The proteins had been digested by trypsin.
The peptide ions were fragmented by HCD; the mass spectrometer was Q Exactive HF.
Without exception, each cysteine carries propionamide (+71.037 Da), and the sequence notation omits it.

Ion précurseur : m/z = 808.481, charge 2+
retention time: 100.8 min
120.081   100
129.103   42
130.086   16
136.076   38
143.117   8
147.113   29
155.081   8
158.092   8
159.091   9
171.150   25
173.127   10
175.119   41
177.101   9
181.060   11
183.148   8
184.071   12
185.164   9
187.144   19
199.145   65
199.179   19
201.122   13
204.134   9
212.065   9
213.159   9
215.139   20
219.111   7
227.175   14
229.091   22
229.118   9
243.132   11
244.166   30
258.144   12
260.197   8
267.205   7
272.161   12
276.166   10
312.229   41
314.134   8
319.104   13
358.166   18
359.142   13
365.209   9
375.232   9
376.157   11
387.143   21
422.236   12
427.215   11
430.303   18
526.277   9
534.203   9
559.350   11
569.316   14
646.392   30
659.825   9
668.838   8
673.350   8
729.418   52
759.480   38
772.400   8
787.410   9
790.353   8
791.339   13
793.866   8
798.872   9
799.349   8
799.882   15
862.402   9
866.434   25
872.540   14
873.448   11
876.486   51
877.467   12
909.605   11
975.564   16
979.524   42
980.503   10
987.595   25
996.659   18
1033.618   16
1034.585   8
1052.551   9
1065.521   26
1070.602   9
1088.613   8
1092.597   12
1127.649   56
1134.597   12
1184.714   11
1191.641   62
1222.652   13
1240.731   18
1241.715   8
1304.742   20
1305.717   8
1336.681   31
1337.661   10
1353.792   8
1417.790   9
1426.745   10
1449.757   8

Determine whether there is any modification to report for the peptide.
Yes, oxidation on M6.

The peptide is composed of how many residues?
The peptide is 15 residues long.

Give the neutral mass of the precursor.
1614.947 Da = 2 × (m/z − 1.00728).

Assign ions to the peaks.
y1 +R = 175.119, y2 +T = 276.166, y3 +V = 375.232, y5 +AL = 559.350, y6 +S = 646.392, y7 +L = 759.480, y8 +I = 872.540, y9 +D = 987.595, y10 +M(ox) = 1134.597, y11 +G = 1191.641, y12 +L = 1304.742, y13 +L = 1417.790, b2 +VV = 199.145, b3 +L = 312.229, b12 = 1241.715, y1-NH3 = 158.092, y11-CH4SO = 1127.649, y12-CH4SO = 1240.731, a2 = 171.150, internal-LSA = 272.161, internal-M(ox)DI = 376.157

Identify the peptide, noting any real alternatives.
VVLLGM(ox)DILSALVTR
Conf.: 99%

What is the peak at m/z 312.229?
The signal at m/z 312.229 is annotated b3: the first 3 residues (VVL), charge 1+.

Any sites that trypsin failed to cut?
The peptide contains none.